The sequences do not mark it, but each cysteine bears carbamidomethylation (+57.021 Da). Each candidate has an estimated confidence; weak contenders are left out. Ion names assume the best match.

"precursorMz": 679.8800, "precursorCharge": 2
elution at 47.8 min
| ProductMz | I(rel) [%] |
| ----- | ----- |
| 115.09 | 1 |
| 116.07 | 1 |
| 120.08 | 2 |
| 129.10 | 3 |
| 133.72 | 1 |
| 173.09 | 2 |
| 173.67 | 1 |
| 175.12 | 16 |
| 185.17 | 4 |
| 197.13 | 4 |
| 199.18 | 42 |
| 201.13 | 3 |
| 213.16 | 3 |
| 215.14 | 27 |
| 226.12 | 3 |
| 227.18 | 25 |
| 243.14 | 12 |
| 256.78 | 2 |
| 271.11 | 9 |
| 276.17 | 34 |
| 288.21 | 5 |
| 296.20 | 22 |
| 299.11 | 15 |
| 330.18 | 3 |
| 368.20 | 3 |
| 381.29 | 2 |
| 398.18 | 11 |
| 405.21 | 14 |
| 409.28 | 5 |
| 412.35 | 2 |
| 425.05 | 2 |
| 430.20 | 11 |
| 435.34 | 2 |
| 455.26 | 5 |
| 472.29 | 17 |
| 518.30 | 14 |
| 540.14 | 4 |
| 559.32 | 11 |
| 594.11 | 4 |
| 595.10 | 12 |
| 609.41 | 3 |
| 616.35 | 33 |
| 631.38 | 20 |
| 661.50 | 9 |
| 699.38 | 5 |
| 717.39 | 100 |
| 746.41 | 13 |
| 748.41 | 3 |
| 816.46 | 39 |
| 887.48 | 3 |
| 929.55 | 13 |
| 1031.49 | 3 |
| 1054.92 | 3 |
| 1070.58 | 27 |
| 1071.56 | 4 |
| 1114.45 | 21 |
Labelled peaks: 175.12: y1 | 288.21: y2 | 472.29: y4 | 559.32: y5 | 616.35: y6 | 717.39: y7 | 816.46: y8 | 929.55: y9 | 887.48: b8 | 1071.56: b10 | 455.26: y4-NH3 | 699.38: y7-H2O | 129.10: a1 | 185.17: int LV-CO | 201.13: int VT | 213.16: int LV
Leading candidate: [Carbamyl]-LICLVTGSPSIR
Match probability: 0.99
Mods: carbamylation on the N-terminus; Molecular formula: C58H103N17O18S; Calculated mass: 1357.7388 Da; Error: +4.9 ppm; Matched intensity: 40%; Protein match: Aspartate--tRNA ligase, mitochondrial (DARS2, Q6PI48); Position in protein: 588-599; Order taken from the database: L1-C3, P9-S10

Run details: In terms of species, the sample is from Homo sapiens. Protease used: trypsin. Fragmentation = HCD.